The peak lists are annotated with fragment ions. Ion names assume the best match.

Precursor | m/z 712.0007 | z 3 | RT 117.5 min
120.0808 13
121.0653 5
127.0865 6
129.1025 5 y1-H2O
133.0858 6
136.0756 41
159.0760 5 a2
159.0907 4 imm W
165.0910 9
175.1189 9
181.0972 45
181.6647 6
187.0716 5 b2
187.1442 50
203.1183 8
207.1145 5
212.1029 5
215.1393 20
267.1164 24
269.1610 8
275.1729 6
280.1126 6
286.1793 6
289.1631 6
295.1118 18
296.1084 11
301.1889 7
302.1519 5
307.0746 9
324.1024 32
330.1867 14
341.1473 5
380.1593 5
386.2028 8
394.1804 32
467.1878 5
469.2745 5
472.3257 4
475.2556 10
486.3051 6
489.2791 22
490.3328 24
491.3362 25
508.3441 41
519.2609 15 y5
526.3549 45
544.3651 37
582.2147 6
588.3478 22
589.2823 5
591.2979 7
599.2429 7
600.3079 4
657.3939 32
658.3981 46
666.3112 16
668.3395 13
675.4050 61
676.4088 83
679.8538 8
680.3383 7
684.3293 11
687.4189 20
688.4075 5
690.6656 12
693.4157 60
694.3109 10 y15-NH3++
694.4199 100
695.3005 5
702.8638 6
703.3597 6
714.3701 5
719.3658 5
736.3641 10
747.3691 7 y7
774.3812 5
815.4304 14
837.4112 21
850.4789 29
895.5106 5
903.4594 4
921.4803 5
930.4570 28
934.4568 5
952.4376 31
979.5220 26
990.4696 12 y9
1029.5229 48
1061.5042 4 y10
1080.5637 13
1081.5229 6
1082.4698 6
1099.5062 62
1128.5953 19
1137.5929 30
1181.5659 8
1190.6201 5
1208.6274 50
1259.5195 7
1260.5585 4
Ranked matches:
* DAVGSGTAAGSAGAAGWDLPMSGK - 0.60
Measured neutral mass: 2132.980 Da
Probably mixed in: TLAGTEYVVTVNR, 2+, precursor 711.88. Ions: 175.1189 = y1, 215.1393 = b2, 289.1631 = y2, 489.2791 = y4, 588.3478 = y5, 850.4789 = y7, 979.5220 = y8, 1080.5637 = y9, 1137.5929 = y10, 1208.6274 = y11

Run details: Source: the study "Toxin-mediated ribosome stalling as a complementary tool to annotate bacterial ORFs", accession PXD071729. The sample derives from Mycobacterium tuberculosis H37Rv. Protease: trypsin. Instrument | Orbitrap Eclipse.